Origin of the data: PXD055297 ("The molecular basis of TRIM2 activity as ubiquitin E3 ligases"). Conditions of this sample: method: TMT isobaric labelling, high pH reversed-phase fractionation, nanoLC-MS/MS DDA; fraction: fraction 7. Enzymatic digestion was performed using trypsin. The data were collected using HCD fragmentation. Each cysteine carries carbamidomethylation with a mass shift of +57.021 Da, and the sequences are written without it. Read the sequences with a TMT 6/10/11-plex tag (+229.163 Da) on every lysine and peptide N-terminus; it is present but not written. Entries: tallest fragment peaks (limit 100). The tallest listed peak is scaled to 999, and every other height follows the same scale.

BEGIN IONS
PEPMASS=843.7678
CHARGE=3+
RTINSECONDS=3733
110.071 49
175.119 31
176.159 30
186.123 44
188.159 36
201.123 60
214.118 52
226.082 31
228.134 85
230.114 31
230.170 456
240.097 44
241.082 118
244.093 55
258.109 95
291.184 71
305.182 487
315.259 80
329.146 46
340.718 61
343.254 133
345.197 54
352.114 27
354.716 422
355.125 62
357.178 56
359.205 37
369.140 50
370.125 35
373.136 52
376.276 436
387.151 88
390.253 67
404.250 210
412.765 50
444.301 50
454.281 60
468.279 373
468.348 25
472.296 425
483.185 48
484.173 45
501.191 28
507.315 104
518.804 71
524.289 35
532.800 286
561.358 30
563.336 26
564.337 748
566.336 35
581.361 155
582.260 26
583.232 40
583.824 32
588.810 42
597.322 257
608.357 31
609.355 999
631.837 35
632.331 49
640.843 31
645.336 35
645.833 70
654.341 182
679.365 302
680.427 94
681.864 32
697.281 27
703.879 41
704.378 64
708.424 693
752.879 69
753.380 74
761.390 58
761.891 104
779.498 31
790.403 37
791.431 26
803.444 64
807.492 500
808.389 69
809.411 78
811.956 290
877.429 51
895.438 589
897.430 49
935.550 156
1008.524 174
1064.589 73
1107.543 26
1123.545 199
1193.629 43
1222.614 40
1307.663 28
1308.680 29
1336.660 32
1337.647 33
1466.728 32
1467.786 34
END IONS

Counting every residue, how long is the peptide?
Residues: 18.

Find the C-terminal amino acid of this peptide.
Lysine, written K.

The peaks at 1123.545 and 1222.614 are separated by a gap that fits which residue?
A difference of 99.069 is observed; it matches valine (V), residue mass 99.068.

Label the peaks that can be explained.
110.07: imm H
186.12: internal NV-CO
201.12: internal IS
214.12: internal NV
226.08: internal EN-H2O
228.13: internal VQ
230.11: internal QE-CO
230.17: intact tag
240.10: internal QE-H2O
244.09: internal EN
258.11: internal QE
305.18: b3²⁺
315.26: a1
329.15: internal NVD
343.25: b1
354.72: b4²⁺
355.13: internal EEN-H2O
357.18: internal VQE
369.14: internal QEE-H2O
373.14: internal EEN
376.28: y1
387.15: internal QEE
404.25: b5²⁺
444.30: a2
468.28: b6²⁺
472.30: b2
501.19: internal QEEN
507.32: y2
524.29: b7-NH3²⁺
532.80: b7²⁺
564.34: y3
581.36: a3
588.81: b8-NH3²⁺
597.32: b8²⁺
609.36: b3
645.34: b9-H2O²⁺
645.83: b9-NH3²⁺
654.34: b9²⁺
679.37: y4
680.43: a4
703.88: b10²⁺
704.38: b10²⁺ iso1
708.42: b4
752.88: b11-NH3²⁺
753.38: b11-NH3²⁺ iso1
761.39: b11²⁺
761.89: b11²⁺ iso1
779.50: a5
790.40: y5-H2O
807.49: b5
809.41: b12-NH3²⁺
877.43: y6-H2O
895.44: y6
935.55: b6
1008.52: y7
1064.59: b7
1123.55: y8
1193.63: b8
1222.61: y9
1336.66: y10

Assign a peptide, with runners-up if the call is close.
1) LEHVVQEENVDISEDGMK (99%)

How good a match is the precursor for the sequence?
Calculated m/z 843.7684 implies an error of -0.7 ppm.

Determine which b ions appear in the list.
b1, b2, b3, b4, b5, b6, b7, b8, b9, b10 and b11.

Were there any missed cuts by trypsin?
None present.